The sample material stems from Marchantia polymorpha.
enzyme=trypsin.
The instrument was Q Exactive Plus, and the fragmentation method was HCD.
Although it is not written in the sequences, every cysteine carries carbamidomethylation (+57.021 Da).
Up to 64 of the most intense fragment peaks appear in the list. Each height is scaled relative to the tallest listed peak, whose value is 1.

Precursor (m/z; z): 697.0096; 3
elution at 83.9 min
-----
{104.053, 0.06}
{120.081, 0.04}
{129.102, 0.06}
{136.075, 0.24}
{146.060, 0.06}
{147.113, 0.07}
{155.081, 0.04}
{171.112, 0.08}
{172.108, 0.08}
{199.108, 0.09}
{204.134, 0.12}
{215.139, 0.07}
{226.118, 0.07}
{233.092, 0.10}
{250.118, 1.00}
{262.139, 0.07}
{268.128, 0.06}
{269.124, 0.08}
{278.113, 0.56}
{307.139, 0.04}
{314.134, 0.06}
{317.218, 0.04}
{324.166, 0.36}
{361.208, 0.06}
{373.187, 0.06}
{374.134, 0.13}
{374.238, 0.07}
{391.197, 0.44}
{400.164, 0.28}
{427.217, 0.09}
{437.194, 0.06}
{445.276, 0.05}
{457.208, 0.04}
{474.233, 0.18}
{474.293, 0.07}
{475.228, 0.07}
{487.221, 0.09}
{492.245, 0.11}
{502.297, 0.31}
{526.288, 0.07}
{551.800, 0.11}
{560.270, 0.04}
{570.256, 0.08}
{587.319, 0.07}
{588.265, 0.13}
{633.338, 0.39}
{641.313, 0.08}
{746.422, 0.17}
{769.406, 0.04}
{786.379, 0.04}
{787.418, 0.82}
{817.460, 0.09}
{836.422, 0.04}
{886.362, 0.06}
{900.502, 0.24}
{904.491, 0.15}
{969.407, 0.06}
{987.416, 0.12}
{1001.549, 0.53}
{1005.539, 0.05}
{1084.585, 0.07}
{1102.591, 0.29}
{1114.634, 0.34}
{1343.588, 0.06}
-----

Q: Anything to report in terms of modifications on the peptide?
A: Affirmative: oxidation on M8.

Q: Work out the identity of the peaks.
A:
147.113  y1 +K
204.134  y2 +G
317.218  y3 +L
374.238  y4 +G
445.276  y5 +A
502.297  y6 +G
633.338  y7 +M
746.422  y8 +I
817.460  y9 +A
904.491  y10 +S
1005.539  y11 +T
1102.591  y12 +P
551.800  y12^2+
269.124  b4
400.164  b5 +M
1343.588  b14
129.102  y1-18
1084.585  y12-18
836.422  y17-18^2+
969.407  b10-18
373.187  int AIMG
487.221  int PEM[+15.9949]L
588.265  int PEM[+15.9949]LT
104.053  Imm-M

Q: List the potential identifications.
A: GGPGMPEM[+15.9949]LTPTSAIMGAGLGK [0.98]

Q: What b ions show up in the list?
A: b4, b5 and b14.

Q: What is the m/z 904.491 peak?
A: The ion y10 gives the peak at m/z 904.491; it corresponds to the last 10 residues (SAIMGAGLGK), charge 1+.